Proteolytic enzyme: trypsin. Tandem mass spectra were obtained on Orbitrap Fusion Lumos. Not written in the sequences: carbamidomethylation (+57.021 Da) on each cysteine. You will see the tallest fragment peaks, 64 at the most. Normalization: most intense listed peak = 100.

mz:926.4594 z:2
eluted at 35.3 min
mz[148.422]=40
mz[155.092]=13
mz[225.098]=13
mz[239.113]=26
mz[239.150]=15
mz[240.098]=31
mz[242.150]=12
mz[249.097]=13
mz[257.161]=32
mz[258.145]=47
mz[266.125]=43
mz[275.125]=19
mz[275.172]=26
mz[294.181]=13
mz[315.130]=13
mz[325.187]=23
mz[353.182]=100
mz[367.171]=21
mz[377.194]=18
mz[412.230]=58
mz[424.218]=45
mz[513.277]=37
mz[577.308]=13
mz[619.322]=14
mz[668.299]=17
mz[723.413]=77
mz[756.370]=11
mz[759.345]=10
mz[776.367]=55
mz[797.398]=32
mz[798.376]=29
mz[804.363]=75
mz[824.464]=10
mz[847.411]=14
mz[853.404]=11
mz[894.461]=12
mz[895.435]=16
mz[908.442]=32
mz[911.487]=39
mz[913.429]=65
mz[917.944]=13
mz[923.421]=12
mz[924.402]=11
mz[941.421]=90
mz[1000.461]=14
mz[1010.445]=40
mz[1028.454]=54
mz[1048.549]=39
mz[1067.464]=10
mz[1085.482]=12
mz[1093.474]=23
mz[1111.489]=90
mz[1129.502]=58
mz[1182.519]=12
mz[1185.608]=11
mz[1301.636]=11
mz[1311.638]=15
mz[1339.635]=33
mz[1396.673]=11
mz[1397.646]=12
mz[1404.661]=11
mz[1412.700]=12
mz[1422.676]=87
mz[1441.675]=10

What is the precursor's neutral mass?
1850.904 Da = 2 × (m/z − 1.00728).

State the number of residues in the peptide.
The peptide is 16 residues long.

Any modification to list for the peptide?
Yes. What should be reported: cyclisation to pyroglutamate on the N-terminus.

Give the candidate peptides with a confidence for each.
[Gln->pyro-Glu]-QQLAQDHHSTPLTHQK (firm, 99%)

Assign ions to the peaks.
m/z 353.182: b3
m/z 941.421: b8
m/z 1111.489: b10-H2O
m/z 1422.676: b13-H2O
m/z 723.413: y6
m/z 804.363: b7
m/z 913.429: a8
m/z 1129.502: b10
m/z 412.230: y3
m/z 776.367: a7
m/z 1028.454: b9
m/z 258.145: y2-NH3
m/z 424.218: b4
m/z 266.125: internal HQ
m/z 1010.445: b9-H2O
m/z 1048.549: y9
m/z 911.487: y8
m/z 513.277: y4
m/z 1339.635: b12
m/z 257.161: y2-H2O
m/z 240.098: b2
m/z 239.113: internal TH
m/z 275.172: y2
m/z 325.187: a3
m/z 367.171: internal THQ
m/z 275.125: internal HH
m/z 1311.638: a12
m/z 1000.461: a9
m/z 917.944: prec-NH3 2+
m/z 225.098: internal HS
m/z 315.130: internal AQD
m/z 577.308: internal PLTHQ
m/z 242.150: internal QL
m/z 894.461: y8-NH3
m/z 924.402: b8-NH3
m/z 1185.608: y10
m/z 853.404: b15 2+
m/z 824.464: y7

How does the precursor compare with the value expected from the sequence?
The computed m/z is 926.4585; the error is therefore +1.0 ppm.

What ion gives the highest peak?
The peak at m/z 353.182 is assigned to b3, which represents the first 3 residues (QQL), charge 1+.